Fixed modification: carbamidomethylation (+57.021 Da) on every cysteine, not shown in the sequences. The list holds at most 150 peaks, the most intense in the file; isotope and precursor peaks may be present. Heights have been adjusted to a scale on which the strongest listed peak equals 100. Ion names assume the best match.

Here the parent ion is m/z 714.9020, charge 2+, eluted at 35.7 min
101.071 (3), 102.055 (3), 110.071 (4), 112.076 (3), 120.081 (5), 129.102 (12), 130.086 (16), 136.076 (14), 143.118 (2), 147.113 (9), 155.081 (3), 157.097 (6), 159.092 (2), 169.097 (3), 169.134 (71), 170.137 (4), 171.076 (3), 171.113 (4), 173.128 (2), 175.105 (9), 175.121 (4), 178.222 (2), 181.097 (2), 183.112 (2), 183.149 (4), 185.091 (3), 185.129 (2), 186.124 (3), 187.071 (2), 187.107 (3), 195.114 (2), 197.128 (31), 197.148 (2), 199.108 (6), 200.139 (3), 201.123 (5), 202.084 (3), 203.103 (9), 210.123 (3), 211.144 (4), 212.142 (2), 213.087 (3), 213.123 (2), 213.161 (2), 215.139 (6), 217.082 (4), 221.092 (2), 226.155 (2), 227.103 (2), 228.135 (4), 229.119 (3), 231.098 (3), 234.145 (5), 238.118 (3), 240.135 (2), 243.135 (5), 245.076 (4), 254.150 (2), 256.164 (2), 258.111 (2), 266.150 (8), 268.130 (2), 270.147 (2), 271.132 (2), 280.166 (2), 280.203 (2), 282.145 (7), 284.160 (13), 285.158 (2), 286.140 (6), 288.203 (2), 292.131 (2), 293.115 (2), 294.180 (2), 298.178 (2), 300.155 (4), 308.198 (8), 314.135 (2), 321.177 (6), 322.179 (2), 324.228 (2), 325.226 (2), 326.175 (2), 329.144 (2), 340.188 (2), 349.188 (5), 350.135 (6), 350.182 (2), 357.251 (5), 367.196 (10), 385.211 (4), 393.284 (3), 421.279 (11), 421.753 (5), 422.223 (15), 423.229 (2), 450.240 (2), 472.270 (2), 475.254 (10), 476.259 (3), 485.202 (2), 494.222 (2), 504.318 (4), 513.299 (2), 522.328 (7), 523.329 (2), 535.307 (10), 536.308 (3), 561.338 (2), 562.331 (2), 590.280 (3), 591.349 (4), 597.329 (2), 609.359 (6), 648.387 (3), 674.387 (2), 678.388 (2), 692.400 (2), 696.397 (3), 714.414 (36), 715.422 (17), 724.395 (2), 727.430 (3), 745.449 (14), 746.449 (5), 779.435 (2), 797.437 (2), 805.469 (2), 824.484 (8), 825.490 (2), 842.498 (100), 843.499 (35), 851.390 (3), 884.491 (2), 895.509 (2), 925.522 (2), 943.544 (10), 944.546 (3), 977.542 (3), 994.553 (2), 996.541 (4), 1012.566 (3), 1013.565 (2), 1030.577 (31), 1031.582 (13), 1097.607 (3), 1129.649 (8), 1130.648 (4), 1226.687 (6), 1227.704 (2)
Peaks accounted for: 147.113 -> y1 +K; 234.145 -> y2 +S; 321.177 -> y3 +S; 422.223 -> y4 +T; 535.307 -> y5 +L; 648.387 -> y6 +L; 745.449 -> y7 +P; 842.498 -> y8 +P; 421.753 -> y8 2+; 943.544 -> y9 +T; 1030.577 -> y10 +S; 1129.649 -> y11 +V; 1226.687 -> y12 +P; 203.103 -> b2 +TT; 300.155 -> b3 +P; 129.102 -> y1-H2O; 130.086 -> y1-NH3; 727.430 -> y7-H2O; 824.484 -> y8-H2O; 1012.566 -> y10-H2O; 185.091 -> b2-H2O; 282.145 -> b3-H2O; 175.105 -> a2; 169.097 -> int(VS-H2O); 169.134 -> int(PV-CO); 171.113 -> int(TP-CO); 181.097 -> int(TP-H2O); 183.149 -> int(PL-CO); 187.107 -> int(VS); 195.114 -> int(PP); 197.128 -> int(PV); 199.108 -> int(TP); 211.144 -> int(PL); 215.139 -> int(LT); 266.150 -> int(PVS-H2O); 268.130 -> int(STP-H2O); 280.166 -> int(TPV-H2O); 284.160 -> int(PVS); 286.140 -> int(STP); 298.178 -> int(TPV); 308.198 -> int(PPL); 324.228 -> int(PLL); 385.211 -> int(TPVS); 421.279 -> int(PPLL); 522.328 -> int(PPLLT); 609.359 -> int(PPLLTS); 170.137 -> int(PV-CO) iso1; 322.179 -> y3 iso1; 423.229 -> y4 iso1; 523.329 -> int(PPLLT) iso1; 536.308 -> y5 iso1; 746.449 -> y7 iso1; 825.490 -> y8-H2O iso1; 843.499 -> y8 iso1; 944.546 -> y9 iso1; 1013.565 -> y10-H2O iso1; 1031.582 -> y10 iso1; 1130.648 -> y11 iso1
Possible identities:
1. TTPVSTPPLLTSSK 99%
Calculated mass: 1427.7872 Da | Precursor error: +1.6 ppm | Explained intensity: 65% | Bond coverage: 12 of 13 | Precursor neutral mass: 1427.789 Da

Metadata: Recorded for this sample: run type: standard. Peptides were fragmented with HCD. The sample consists of synthetic peptides.